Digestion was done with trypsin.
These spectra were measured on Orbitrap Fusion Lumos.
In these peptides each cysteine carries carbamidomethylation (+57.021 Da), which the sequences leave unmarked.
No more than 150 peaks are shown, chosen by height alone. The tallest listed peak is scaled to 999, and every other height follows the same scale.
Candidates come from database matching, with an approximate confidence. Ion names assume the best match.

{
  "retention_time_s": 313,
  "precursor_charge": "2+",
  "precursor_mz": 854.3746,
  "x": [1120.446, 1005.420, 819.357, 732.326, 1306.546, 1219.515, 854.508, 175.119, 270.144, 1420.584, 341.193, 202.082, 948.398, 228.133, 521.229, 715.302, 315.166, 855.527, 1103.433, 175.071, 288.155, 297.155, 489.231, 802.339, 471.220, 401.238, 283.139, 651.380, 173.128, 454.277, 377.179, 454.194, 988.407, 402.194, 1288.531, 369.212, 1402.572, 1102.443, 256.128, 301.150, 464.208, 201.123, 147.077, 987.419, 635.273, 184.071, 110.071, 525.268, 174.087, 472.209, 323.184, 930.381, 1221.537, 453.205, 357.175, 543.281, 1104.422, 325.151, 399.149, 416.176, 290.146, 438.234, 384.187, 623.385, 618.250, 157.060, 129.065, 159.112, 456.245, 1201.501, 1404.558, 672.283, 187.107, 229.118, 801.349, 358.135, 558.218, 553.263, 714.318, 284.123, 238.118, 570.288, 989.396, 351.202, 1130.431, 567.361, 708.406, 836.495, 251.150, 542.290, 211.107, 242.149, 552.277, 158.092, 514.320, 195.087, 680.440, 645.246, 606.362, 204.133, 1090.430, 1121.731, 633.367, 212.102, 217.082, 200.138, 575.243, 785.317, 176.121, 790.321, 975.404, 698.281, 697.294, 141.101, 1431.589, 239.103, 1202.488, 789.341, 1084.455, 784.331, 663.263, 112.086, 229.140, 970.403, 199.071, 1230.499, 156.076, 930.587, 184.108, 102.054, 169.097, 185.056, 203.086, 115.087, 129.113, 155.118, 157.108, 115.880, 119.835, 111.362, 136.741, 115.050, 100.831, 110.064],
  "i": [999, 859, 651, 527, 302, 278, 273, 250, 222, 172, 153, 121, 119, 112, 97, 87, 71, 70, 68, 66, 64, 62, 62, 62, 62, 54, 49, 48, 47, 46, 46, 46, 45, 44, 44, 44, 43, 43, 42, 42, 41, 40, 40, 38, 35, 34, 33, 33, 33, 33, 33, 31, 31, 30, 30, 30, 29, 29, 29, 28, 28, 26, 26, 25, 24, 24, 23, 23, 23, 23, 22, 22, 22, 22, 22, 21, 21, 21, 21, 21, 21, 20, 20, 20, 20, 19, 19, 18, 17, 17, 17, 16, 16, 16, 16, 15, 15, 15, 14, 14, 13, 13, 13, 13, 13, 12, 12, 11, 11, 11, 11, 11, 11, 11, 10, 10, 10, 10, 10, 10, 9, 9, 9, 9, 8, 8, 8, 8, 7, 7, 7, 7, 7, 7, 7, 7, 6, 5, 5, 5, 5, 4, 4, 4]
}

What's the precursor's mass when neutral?
1706.735 Da [(m/z − 1.00728) × 2].

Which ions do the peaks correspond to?
175.12 y1 +R
290.15 y2 +D
377.18 y3 +S
464.21 y4 +S
521.23 y5 +G
635.27 y6 +N
732.33 y7 +P
819.36 y8 +S
948.40 y9 +E
1005.42 y10 +G
1120.45 y11 +D
1219.52 y12 +V
1306.55 y13 +S
1420.58 y14 +N
175.07 b2 +SS
288.16 b3 +I
402.19 b4 +N
489.23 b5 +S
157.11 y1-H2O
158.09 y1-NH3
618.25 y6-NH3
714.32 y7-H2O
715.30 y7-NH3
801.35 y8-H2O
930.38 y9-H2O
987.42 y10-H2O
1102.44 y11-H2O
1201.50 y12-H2O
1202.49 y12-NH3
1288.53 y13-H2O
1402.57 y14-H2O
157.06 b2-H2O
270.14 b3-H2O
384.19 b4-H2O
471.22 b5-H2O
570.29 b6-H2O
147.08 a2
159.11 int. SV-CO
169.10 int. SV-H2O
173.13 int. SI-CO
174.09 int. NS-CO
184.07 int. NS-H2O
184.11 int. PN-CO
187.11 int. SV
199.07 int. ES-H2O
200.14 int. IN-CO
201.12 int. SI
202.08 int. NS
212.10 int. PN
217.08 int. ES
228.13 int. IN
283.14 int. NSV-H2O
297.16 int. SIN-H2O
301.15 int. NSV
315.17 int. SIN
416.18 int. NSVD
558.22 int. PNGSSD
102.05 immonium E
112.09 immonium R-NH3
129.11 immonium R
176.12 y1 iso1
203.09 int. NS iso1

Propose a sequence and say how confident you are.
#1 SSINSVDGESPNGSSDR | very strong

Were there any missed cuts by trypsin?
Zero missed sites.

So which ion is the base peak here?
The peak at m/z 1120.446 is the ion y11, which here means the last 11 residues (DGESPNGSSDR), charge 1+.

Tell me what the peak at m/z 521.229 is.
Peak at m/z 521.229, assigned y5: the last 5 residues (GSSDR), charge 1+.

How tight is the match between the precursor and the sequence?
With a calculated m/z of 854.3745, the error comes to +0.2 ppm.